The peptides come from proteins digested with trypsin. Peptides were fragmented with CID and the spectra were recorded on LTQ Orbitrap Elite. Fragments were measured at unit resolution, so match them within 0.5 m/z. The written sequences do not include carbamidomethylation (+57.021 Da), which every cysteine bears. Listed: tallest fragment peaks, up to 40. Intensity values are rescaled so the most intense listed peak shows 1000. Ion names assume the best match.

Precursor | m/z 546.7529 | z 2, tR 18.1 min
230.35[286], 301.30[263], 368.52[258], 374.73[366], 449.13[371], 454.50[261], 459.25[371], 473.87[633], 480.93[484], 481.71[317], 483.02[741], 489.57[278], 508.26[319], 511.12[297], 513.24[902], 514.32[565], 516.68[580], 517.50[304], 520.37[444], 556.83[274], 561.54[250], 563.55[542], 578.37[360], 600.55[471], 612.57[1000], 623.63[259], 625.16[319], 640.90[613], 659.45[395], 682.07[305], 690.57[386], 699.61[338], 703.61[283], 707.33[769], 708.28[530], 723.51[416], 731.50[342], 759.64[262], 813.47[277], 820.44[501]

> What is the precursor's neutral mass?
Mass (neutral) 1091.491 Da, computed as (m/z − 1.00728) × 2.

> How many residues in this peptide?
It contains 11 residues.

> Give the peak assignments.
{"y4": 449.13, "y5": 578.37, "y6": 707.33, "y7": 820.44, "y8^2": 454.50, "y9^2": 483.02}

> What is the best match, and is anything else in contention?
GAGSIEECAAK
Estimated probability: 99%

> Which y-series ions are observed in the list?
y4, y5, y6, y7, y8 and y9.